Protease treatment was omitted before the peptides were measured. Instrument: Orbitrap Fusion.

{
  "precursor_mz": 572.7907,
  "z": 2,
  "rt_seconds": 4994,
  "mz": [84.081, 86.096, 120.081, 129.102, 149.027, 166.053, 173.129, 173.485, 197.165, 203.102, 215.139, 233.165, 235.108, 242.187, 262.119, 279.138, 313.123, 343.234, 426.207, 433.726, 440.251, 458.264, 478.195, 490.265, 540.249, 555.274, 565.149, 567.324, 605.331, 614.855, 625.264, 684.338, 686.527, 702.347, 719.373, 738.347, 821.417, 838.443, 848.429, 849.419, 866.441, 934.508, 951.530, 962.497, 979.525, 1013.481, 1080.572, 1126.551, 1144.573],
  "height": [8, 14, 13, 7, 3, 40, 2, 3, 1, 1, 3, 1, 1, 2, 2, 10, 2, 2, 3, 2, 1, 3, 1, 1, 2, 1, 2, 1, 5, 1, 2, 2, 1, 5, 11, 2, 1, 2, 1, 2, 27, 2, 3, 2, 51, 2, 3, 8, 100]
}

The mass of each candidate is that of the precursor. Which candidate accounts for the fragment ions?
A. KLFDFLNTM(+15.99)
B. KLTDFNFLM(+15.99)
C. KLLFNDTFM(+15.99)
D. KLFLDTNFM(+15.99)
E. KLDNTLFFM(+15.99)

(B)

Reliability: high, 99%
Explained peaks: y1 at 166.053, y2 at 279.138, y3 at 426.207, y4 at 540.249, b2 at 242.187, b3 at 343.234, b4 at 458.264, b5 at 605.331, b6 at 719.373, b7 at 866.441, b7++ at 433.726, b8 at 979.525, b8++ at 490.265, y2-CH4SO at 215.139, y6-CH4SO at 738.347, b4-H2O at 440.251, b6-NH3 at 702.347, b7-H2O at 848.429, b7-NH3 at 849.419, b8-NH3 at 962.497, a7 at 838.443, a8 at 951.530, prec at 1144.573, internal-FN at 262.119, internal-TDFN at 478.195, Imm-K-NH3 at 84.081, Imm-L/I at 86.096, Imm-F at 120.081